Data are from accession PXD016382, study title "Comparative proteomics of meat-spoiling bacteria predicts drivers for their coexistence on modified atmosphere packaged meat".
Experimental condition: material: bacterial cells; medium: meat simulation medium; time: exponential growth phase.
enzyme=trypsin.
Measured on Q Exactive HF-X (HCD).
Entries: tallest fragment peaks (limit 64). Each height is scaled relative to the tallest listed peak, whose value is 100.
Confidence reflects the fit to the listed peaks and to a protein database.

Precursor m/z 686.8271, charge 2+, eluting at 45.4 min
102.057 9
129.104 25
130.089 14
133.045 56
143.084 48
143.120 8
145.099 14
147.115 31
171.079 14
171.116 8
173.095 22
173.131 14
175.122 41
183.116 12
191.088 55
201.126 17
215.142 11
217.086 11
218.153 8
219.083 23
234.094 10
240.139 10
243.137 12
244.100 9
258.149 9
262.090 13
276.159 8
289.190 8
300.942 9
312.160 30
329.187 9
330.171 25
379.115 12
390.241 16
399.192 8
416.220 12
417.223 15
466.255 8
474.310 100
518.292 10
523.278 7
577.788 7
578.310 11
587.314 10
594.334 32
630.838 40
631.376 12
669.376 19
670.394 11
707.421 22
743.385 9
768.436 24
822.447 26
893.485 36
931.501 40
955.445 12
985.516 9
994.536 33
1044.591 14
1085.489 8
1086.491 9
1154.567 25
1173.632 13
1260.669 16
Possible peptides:
1. SMC(cam)TADLGFTAAK [almost certain]
Monoisotopic mass: 1371.6163 Da
Mass error: +17.0 ppm
Explained intensity: 37%
Cleavages seen: 10 of 12
Organism: Brochothrix thermosphacta
Observed mass: 1371.640 Da
Specificity: one end was not made by the enzyme
Residues whose order the peaks leave open: S1-M2, G8-F9
Interpreted peaks:
* 147.115 = y1
* 218.153 = y2
* 289.190 = y3
* 390.241 = y4
* 594.334 = y6
* 707.421 = y7
* 822.447 = y8
* 893.485 = y9
* 994.536 = y10
* 1154.567 = y11
* 577.788 = y11++
* 219.083 = b2
* 379.115 = b3
* 129.104 = y1-H2O
* 130.089 = y1-NH3
* 201.126 = y2-NH3
* 191.088 = a2
* 133.045 = C(cam) immonium